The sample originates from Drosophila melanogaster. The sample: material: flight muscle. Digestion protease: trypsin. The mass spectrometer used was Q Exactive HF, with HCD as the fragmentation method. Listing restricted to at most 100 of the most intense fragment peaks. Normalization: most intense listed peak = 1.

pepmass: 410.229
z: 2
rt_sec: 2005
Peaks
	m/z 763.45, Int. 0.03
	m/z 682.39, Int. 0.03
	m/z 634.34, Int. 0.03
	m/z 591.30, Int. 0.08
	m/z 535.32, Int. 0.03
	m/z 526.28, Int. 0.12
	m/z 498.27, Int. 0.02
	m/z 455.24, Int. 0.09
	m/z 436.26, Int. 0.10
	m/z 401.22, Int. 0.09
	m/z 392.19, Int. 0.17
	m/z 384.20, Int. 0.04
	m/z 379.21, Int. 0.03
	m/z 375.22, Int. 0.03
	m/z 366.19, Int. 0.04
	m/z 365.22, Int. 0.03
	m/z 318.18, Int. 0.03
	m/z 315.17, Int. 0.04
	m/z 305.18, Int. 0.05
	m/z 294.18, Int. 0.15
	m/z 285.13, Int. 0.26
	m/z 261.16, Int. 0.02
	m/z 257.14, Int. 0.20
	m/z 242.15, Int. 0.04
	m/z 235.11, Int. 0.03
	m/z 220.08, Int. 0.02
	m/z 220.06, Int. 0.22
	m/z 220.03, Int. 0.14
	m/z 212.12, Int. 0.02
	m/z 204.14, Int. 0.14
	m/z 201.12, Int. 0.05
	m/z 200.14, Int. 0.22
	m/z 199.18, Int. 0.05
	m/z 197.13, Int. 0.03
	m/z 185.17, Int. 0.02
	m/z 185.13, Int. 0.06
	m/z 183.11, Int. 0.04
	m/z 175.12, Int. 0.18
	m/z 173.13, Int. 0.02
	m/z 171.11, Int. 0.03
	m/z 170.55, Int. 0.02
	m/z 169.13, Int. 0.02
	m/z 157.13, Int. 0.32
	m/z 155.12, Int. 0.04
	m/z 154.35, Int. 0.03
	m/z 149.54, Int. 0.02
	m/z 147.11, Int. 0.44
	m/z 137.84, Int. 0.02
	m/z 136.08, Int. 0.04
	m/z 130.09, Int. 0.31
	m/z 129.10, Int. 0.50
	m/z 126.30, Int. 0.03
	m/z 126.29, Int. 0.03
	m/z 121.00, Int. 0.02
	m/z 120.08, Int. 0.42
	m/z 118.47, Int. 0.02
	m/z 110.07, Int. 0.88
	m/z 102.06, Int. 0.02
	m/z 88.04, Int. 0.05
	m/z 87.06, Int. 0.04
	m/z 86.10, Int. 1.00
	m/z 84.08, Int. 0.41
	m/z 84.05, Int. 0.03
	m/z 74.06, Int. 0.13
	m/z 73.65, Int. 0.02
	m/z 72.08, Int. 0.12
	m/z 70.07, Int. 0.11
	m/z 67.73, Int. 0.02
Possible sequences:
#1 HFVAAFK (confident)
Modifications: none | Theoretical neutral mass: 818.4439 Da | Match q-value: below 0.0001 | Species: Drosophila melanogaster | Residues the ladder does not order: none
Peak labels:
m/z 147.11: y1
m/z 294.18: y2
m/z 365.22: y3
m/z 436.26: y4
m/z 535.32: y5
m/z 682.39: y6
m/z 285.13: b2
m/z 384.20: b3
m/z 455.24: b4
m/z 526.28: b5
m/z 129.10: y1-H2O
m/z 130.09: y1-NH3
m/z 366.19: b3-H2O
m/z 257.14: a2
m/z 401.22: parent-H2O++
m/z 171.11: int VA
m/z 242.15: int VAA
m/z 318.18: int FVA
m/z 72.08: immonium V
m/z 84.08: immonium K-NH3
m/z 110.07: immonium H
m/z 120.08: immonium F